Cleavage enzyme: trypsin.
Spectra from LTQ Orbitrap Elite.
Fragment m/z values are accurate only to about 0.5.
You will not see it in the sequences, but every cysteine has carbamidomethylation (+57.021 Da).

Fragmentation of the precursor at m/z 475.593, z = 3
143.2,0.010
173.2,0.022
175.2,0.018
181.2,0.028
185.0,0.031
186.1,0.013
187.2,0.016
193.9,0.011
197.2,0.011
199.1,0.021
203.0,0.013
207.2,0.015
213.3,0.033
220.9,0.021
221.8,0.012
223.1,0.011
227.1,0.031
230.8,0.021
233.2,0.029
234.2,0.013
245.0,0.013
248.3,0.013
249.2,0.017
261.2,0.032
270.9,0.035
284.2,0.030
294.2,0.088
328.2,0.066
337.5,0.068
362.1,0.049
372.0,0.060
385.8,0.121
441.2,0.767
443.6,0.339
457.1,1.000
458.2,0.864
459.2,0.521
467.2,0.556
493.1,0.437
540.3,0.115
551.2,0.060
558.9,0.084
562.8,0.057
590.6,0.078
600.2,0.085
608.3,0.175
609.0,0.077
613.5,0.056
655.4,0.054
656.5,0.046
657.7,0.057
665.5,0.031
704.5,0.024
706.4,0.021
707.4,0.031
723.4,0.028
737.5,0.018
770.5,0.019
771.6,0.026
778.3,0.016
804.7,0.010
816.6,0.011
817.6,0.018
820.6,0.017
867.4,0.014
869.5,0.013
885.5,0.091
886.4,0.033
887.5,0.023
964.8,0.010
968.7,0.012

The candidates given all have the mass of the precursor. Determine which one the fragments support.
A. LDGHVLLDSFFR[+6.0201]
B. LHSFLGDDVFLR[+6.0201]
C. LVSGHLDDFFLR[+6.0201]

Candidate B: LHSFLGDDVFLR[+6.0201]. Matched fragment ions of the b and y series: 5 for A, 14 for B and 8 for C.

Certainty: very strong
Peak assignments: y1 (181.2) | y2 (294.2) | y3 (441.2) | y4 (540.3) | y4²⁺ (270.9) | b8 (885.5) | b8²⁺ (443.6) | b9²⁺ (493.1) | b2-H2O (233.2) | b4-H2O (467.2) | y6²⁺ or b7²⁺ (385.8) | b8 13C (886.4)